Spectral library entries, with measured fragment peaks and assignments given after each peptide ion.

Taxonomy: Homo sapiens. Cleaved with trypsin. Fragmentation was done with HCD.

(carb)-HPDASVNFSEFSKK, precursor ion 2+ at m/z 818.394
m=796.889 i=100
m=181.072 i=72 [b1]
m=153.077 i=58 [a1]
m=1455.711 i=56 [y13]
m=809.878 i=51 [parent-NH3++]
m=728.360 i=43 [y13++]
m=787.883 i=38
m=110.072 i=36 [imm. H]
m=235.119 i=19
m=129.102 i=13 [y1-H2O]
m=1358.661 i=10 [y12]
m=137.116 i=8
m=1243.632 i=7 [y11]
m=261.160 i=7
m=233.165 i=7
m=1172.596 i=6 [y10]
m=147.113 i=6 [y1]
m=509.307 i=6 [y4]
m=986.494 i=5 [y8]
m=216.134 i=5 [int(SK)]
m=725.381 i=5 [y6]
m=120.081 i=5 [imm. F]
m=1083.990 i=4
m=1359.647 i=4
m=1274.651 i=4
m=960.498 i=4
m=362.239 i=4 [y3]
m=284.123 i=4 [int(PDA)]
m=800.868 i=4
m=1384.679 i=4
m=155.127 i=3
m=1138.543 i=3
m=719.849 i=3 [y13-NH3++]
m=1047.528 i=3
m=1309.590 i=3
m=719.349 i=3 [y13-H2O++]
m=959.493 i=3
m=275.207 i=3 [y2]
m=256.164 i=3
m=687.868 i=3
m=778.873 i=3
m=760.897 i=3
m=393.150 i=3 [b3]
m=464.187 i=3 [b4]
m=1085.555 i=3 [y9]
m=350.146 i=2
m=1373.720 i=2
m=243.134 i=2
m=332.135 i=2
m=745.829 i=2
m=687.366 i=2
m=872.449 i=2 [y7]
m=795.929 i=2
m=213.087 i=1 [int(PD)]
m=1127.473 i=1 [b10]
m=452.212 i=1
m=374.172 i=1
m=350.127 i=1
m=612.316 i=1
m=646.373 i=1
m=1083.496 i=1
m=130.086 i=1 [y1-NH3]
m=234.135 i=1
m=136.050 i=1
Posterior probability: 99%